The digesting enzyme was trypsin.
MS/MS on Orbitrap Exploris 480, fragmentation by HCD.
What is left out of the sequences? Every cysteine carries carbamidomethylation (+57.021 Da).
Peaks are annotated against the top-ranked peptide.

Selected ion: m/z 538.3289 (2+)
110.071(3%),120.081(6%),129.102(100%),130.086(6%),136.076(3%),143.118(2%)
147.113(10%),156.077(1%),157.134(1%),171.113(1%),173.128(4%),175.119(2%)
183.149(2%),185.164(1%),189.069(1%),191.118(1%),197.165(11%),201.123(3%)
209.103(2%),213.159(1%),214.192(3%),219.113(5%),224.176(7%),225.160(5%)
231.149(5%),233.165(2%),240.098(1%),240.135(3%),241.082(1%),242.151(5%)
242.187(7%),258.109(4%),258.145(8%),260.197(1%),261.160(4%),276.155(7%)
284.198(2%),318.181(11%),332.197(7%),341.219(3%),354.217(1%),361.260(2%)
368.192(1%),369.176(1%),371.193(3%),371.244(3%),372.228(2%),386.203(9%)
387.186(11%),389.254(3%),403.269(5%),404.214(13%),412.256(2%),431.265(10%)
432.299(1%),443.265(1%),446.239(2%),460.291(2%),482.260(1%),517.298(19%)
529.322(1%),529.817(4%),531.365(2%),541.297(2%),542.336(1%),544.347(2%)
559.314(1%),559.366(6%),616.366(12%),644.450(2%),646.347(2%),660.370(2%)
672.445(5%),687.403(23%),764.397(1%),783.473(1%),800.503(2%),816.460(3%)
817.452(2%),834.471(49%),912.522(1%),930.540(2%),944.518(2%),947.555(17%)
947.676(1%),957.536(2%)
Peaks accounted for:
y1 +K	147.113
y2 +E	276.155
y3 +Q	404.214
y4 +I	517.298
y5 +V	616.366
y6 +A	687.403
y7 +F	834.471
y8 +L	947.555
b2 +KL	242.187
b3 +F	389.254
b4 +A	460.291
b5 +V	559.366
b6 +I	672.445
b7 +Q	800.503
y1-H2O	129.102
y1-NH3	130.086
y2-H2O	258.145
y3-H2O	386.203
y3-NH3	387.186
y7-H2O	816.460
y7-NH3	817.452
b2-H2O	224.176
b2-NH3	225.160
b3-H2O	371.244
b3-NH3	372.228
b4-NH3	443.265
b5-NH3	542.336
b7-NH3	783.473
b8-NH3	912.522
a2	214.192
a3	361.260
a4	432.299
a5	531.365
a6	644.450
precursor-H2O^2+	529.322
precursor-NH3^2+	529.817
internal-AV-CO	143.118
internal-AV	171.113
internal-VI-CO	185.164
internal-FA-CO	191.118
internal-VI	213.159
internal-FA	219.113
internal-LF-CO	233.165
internal-QE-H2O	240.098
internal-IQ	242.151
internal-QE	258.109
internal-LF	261.160
internal-AVI	284.198
internal-FAV	318.181
internal-LFA	332.197
internal-VIQ	341.219
internal-IQE	371.193
internal-AVIQ	412.256
internal-LFAV	431.265
immonium F	120.081
Sequences that fit:
  KLFAVIQEK [high, 99%]
Mods: none; Chemical formula: C51H86N12O13; Cleavages seen: 8 of 8; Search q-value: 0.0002; Order not fixed by the main ion series: none